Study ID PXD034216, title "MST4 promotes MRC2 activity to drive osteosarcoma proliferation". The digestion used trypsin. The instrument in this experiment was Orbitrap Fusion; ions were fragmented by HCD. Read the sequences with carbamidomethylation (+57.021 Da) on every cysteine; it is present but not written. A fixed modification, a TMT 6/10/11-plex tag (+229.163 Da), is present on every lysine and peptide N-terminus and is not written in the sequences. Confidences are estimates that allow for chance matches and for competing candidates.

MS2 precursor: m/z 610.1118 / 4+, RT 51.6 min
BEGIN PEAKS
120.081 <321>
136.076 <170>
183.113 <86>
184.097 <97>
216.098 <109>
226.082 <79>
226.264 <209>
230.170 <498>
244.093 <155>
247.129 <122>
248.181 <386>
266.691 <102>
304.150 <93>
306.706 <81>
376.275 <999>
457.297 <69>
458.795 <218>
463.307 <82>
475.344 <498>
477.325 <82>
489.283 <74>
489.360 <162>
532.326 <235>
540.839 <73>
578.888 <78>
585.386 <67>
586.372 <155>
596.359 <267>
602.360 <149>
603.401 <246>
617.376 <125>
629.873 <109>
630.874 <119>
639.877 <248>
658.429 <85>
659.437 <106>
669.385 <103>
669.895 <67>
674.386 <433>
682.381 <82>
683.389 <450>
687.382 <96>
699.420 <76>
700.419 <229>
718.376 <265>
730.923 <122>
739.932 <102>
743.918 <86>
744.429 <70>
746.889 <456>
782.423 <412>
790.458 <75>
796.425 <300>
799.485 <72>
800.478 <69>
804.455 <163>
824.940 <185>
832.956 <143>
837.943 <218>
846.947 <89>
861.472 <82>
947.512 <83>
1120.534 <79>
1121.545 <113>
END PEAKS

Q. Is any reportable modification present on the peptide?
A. No, there is none to report.

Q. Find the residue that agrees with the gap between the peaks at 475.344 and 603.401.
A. The two peaks differ by 128.057; this matches glutamine (Q), residue mass 128.059.

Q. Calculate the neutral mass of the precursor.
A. Neutral mass = 4 × (m/z − 1.00728) = 2436.418 Da.

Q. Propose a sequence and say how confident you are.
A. KISEFQSSIENLQVK
Posterior probability: 99%
Runners-up: nothing close

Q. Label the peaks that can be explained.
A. {"imm(F)": 120.081, "int. QS": 216.098, "int. EN-H2O": 226.082, "intact tag": 230.170, "int. EN": 244.093, "y1": 376.275, "b4^2+": 458.795, "y2": 475.344, "b5^2+": 532.326, "y3-NH3": 586.372, "b6^2+": 596.359, "y3": 603.401, "b7-H2O^2+": 630.874, "b7^2+": 639.877, "b8-H2O^2+": 674.386, "b8^2+": 683.389, "b9-H2O^2+": 730.923, "b9^2+": 739.932, "b10^2+": 804.455, "b11^2+": 861.472}

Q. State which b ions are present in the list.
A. b4, b5, b6, b7, b8, b9, b10 and b11.

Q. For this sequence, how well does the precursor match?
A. The m/z should be 610.1122 in theory, so the error is -0.6 ppm.

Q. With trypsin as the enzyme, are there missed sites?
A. The chain stayed uncut after K1, which makes 1.